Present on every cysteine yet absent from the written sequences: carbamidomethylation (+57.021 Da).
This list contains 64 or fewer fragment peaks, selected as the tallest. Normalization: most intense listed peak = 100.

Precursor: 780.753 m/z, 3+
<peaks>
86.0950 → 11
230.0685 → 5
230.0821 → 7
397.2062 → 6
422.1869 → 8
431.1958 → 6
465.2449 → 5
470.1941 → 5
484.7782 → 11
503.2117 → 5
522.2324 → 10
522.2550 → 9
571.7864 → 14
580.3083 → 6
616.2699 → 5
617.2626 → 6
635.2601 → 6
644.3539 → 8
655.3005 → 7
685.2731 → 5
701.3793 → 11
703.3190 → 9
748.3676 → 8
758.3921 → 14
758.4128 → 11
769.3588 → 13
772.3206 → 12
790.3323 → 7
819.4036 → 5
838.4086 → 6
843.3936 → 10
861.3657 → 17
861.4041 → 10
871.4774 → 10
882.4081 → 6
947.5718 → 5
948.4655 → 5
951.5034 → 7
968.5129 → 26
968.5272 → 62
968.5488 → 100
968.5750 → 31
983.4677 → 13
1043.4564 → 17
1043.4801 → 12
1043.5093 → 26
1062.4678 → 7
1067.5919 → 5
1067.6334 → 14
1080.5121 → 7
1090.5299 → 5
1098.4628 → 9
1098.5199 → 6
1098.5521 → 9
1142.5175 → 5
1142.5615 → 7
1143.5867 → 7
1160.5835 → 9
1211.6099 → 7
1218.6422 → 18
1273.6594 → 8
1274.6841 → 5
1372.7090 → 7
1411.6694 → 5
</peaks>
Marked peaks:
644.3539,y5+
701.3793,y6+ +G
758.3921,y7+ +G
871.4774,y8+ +L
968.5272,y9+ +P
484.7782,y9++
1067.5919,y10+ +V
616.2699,b5+
790.3323,b7+ +SS
861.3657,b8+ +A
431.1958,b8++
1273.6594,b12+
1372.7090,b13+ +V
951.5034,y9-NH3+
772.3206,b7-H2O+
422.1869,b8-H2O++
1043.4801,b10-H2O+
1142.5615,b11-H2O+
571.7864,b11-H2O++
86.0950,imm L/I
First choice: HSYDLSSAISVLVPLGGPVLCR
Match probability: 0.90
Not ruled out: nothing close
PTMs: only the fixed ones
Elemental formula: C104H170N28O31S
Calculated monoisotopic mass: 2339.2308 Da
Intensity explained: 33%
Backbone bonds with an ion: 9 of 21
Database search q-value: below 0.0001
Species: Homo sapiens
Measured neutral mass: 2339.237 Da

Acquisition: The sample comes from Homo sapiens. Recorded for this sample: material: induced pluripotent stem cells; strain: 32R1-P32. The proteins had been digested by trypsin. What were the spectra measured on? TripleTOF 5600.